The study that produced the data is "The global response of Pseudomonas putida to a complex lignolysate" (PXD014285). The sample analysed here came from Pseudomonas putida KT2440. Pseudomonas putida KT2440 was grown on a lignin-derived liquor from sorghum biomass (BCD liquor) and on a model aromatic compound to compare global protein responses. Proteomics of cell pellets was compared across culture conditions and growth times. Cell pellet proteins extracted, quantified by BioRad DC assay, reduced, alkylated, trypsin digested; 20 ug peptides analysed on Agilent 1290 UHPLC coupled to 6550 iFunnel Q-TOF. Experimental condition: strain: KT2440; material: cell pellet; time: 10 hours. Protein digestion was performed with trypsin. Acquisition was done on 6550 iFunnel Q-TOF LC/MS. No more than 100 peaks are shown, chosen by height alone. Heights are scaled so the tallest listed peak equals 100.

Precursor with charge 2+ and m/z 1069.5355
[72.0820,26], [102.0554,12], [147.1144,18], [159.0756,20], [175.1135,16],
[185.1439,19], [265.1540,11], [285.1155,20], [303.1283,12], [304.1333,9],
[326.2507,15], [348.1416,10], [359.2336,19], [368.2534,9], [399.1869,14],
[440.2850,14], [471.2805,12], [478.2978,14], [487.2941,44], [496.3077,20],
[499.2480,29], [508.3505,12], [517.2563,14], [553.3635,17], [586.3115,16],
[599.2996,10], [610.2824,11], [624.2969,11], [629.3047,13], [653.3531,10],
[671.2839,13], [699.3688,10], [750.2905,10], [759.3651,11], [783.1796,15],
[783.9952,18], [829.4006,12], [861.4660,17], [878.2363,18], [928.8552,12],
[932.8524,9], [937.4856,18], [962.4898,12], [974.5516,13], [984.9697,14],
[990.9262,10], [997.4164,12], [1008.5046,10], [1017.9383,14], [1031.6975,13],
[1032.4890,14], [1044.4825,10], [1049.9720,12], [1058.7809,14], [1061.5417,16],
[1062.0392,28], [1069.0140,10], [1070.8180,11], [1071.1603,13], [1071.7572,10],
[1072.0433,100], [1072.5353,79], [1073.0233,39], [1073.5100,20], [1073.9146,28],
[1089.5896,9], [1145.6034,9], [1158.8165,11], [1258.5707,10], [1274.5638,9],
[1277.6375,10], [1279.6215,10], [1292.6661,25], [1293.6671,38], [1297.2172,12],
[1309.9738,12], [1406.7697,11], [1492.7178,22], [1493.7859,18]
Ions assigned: y3 +IAR (359.2336), y4 +Q (487.2941), y7 +TSW (861.4660), y8 +L (974.5516), y10 +GN (1145.6034), y11 +F (1292.6661), b3 +SNT (303.1283), b5 +LT (517.2563), b12 (1277.6375), b3-H2O (285.1155), b4-NH3 (399.1869), b5-H2O (499.2480), b8-NH3 (829.4006), b10-H2O (1032.4890), imm E (102.0554), y11 13C (1293.6671)
Sequences that fit:
* SNTLTESIFGNLTSWQIAR: 0.90
Modified residues: none | Chemical formula: C94H148N26O31 | Monoisotopic mass: 2137.0804 Da | Mass error: -11.2 ppm | Explained intensity: 22% | Backbone bonds with an ion: 8 of 18 | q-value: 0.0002 | Species: Pseudomonas putida | Residues whose order the peaks leave open: S1-T3, L4-T5, E6-I8, G10-N11, T13-W15, I17-R19